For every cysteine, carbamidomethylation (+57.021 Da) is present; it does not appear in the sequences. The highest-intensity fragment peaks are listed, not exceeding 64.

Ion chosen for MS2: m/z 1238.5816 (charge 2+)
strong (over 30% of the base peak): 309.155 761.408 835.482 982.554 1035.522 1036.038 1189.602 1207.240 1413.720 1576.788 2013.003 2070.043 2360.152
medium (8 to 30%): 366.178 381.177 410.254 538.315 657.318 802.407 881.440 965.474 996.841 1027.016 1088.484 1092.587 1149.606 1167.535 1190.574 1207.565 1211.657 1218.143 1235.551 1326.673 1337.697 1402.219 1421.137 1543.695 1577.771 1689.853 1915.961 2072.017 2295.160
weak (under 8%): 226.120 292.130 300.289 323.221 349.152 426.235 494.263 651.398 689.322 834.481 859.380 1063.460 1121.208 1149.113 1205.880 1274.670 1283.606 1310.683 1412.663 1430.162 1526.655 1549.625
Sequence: T[Phospho]PQGPPEIYSDTQFPSLQSTAK[Label:2H(4)]
ID confidence: 99%
PTMs: phosphorylation on T1 and a SILAC label on K22; Mass error: -0.9 ppm; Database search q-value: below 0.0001; Protein match: Protein CDV3 homolog (CDV3, Q9UKY7); Species: Homo sapiens; Measured neutral mass: 2475.149 Da
Annotated peaks:
* 2013.003 = y_18
* 835.482 = y_8
* 1189.602 = precursor-H3PO4(2+)
* 309.155 = b_3-H3PO4
* 2070.043 = y_19
* 1035.522 = y_19(2+)
* 1413.720 = y_13
* 1576.788 = y_14
* 982.554 = y_9
* 1689.853 = y_15
* 1211.657 = y_11
* 1915.961 = y_17
* 1092.587 = y_10-H2O
* 366.178 = b_4-H3PO4
* 1543.695 = b_14-H3PO4
* 2295.160 = y_21
* 802.407 = b_8-H3PO4
* 410.254 = y_4
* 538.315 = y_5
* 1167.535 = b_11-H3PO4
* 1326.673 = y_12
* 965.474 = b_9-H3PO4
* 381.177 = int. GPPE
* 1027.016 = y_19-NH3(2+)
* 689.322 = b_7-H3PO4
* 651.398 = y_6
* 323.221 = y_3
* 1063.460 = b_9
* 226.120 = int. PQ
* 426.235 = int. PSLQ

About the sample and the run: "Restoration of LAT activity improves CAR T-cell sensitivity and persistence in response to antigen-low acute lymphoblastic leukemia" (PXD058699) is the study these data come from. This sample is of Homo sapiens origin. The protein sample was treated with trypsin for digestion. Instrument | Q Exactive HF-X. These are deconvoluted peaks, so an ion of higher charge, the precursor included, can appear at its 1+ m/z.